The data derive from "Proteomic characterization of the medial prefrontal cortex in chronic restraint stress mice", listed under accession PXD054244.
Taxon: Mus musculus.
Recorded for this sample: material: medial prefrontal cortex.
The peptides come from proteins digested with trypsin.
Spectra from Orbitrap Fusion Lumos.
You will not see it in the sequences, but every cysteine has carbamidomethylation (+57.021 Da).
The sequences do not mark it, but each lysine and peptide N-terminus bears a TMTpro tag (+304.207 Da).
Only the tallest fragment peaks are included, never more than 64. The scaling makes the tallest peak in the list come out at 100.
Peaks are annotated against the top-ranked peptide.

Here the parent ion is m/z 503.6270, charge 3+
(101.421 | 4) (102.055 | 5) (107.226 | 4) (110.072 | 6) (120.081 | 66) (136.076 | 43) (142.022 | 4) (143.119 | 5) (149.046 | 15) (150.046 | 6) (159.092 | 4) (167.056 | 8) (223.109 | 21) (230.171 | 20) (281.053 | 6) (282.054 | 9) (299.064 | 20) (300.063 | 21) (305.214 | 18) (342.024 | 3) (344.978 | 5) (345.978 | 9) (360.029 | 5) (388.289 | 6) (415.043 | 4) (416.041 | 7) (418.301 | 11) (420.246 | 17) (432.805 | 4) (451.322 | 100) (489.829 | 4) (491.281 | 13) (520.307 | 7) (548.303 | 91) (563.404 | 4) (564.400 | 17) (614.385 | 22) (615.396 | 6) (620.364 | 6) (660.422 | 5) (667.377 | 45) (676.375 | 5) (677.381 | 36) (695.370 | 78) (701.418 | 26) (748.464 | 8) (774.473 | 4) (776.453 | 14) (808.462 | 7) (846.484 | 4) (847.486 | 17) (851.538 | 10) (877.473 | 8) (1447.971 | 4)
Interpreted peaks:
* 120.081 = Imm-F
* 136.076 = Imm-Y
* 305.214 = whole tag
* 420.246 = b1
* 451.322 = y1
* 491.281 = b2
* 520.307 = a3
* 548.303 = b3
* 614.385 = y2
* 667.377 = a4
* 695.370 = b4
* 701.418 = y3
* 808.462 = b5
* 877.473 = b6-H2O
Plausible peptides:
1. DAGFLSYK - 99%
Mods: only the fixed ones
Precursor error: +4.0 ppm
Matched intensity: 60%
Protein: Contactin-associated protein-like 2 (Cntnap2, Q9CPW0)
Order not shown by the fragments: none
Likely co-fragmented peptide: LSDGVAVLK, 3+, precursor 503.99. Ions: b3 620.364, b4 677.381, b5 776.453, b6 847.486